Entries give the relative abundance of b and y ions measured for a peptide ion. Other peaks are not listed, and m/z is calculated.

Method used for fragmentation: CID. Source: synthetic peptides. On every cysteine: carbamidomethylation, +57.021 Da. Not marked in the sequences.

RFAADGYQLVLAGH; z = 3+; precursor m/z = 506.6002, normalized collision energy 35
```text
156.077 (0.050) y1
213.098 (0.190) y2
248.648 (0.050) y5²⁺
284.135 (0.400) y3
305.190 (0.080) y6²⁺
369.219 (0.190) y7²⁺
375.214 (0.020) b3
391.185 (0.290) b7²⁺
397.219 (0.940) y4
446.251 (0.200) b4
450.751 (0.030) y8²⁺
455.214 (0.640) b8²⁺
479.261 (0.010) y9²⁺
496.288 (0.700) y5
511.756 (0.130) b9²⁺
561.278 (1.000) b5
607.812 (0.020) y12²⁺
609.372 (0.730) y6
618.299 (0.890) b6
653.351 (0.340) b12²⁺
681.862 (0.060) b13²⁺
737.430 (0.140) y7
781.363 (0.130) b7
909.421 (0.210) b8
1022.505 (0.070) b9
```

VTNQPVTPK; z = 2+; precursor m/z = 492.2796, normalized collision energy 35
```text
147.113 (0.020) y1
201.123 (0.170) b2
244.166 (0.600) y2
315.166 (0.030) b3
345.213 (0.310) y3
392.222 (0.230) y7²⁺
443.225 (0.680) b4
444.282 (0.100) y4
540.278 (0.030) b5
541.334 (1.000) y5
639.346 (0.180) b6
669.393 (0.130) y6
740.394 (0.470) b7
783.436 (0.570) y7
837.446 (0.030) b8
884.484 (0.050) y8
```

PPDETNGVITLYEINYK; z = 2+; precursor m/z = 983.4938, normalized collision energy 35
```text
310.176 (0.240) y2
424.219 (0.380) y3
439.182 (0.230) b4
522.274 (0.120) y8²⁺
537.303 (0.420) y4
540.230 (0.140) b5
578.816 (0.030) y9²⁺
628.350 (0.020) y10²⁺
654.273 (0.220) b6
656.861 (0.020) y11²⁺
666.346 (0.500) y5
711.294 (0.090) b7
713.882 (0.060) y12²⁺
764.406 (0.030) y13²⁺
810.363 (0.760) b8
829.409 (0.790) y6
886.441 (0.040) y15²⁺
923.447 (1.000) b9
934.967 (0.450) y16²⁺
942.493 (0.390) y7
1024.495 (0.320) b10
1043.541 (0.850) y8
1137.579 (0.600) b11
1156.625 (0.880) y9
1255.693 (0.160) y10
1300.642 (0.290) b12
1312.715 (0.390) y11
1426.758 (0.240) y12
1429.685 (0.590) b13
1527.805 (0.210) y13
1542.769 (0.240) b14
1656.848 (0.330) y14
1771.875 (0.050) y15
1819.875 (0.070) b16
1868.928 (0.030) y16
```

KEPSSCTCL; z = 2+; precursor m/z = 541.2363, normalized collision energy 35
```text
258.145 (0.110) b2
292.133 (0.180) y2
355.198 (0.030) b3
393.180 (0.110) y3
395.674 (0.060) b7²⁺
442.230 (0.130) b4
475.689 (1.000) b8²⁺
529.262 (0.130) b5
553.211 (0.080) y4
640.243 (0.110) y5
689.292 (0.140) b6
727.275 (0.030) y6
790.340 (0.260) b7
824.328 (0.780) y7
950.371 (0.230) b8
953.370 (0.020) y8
```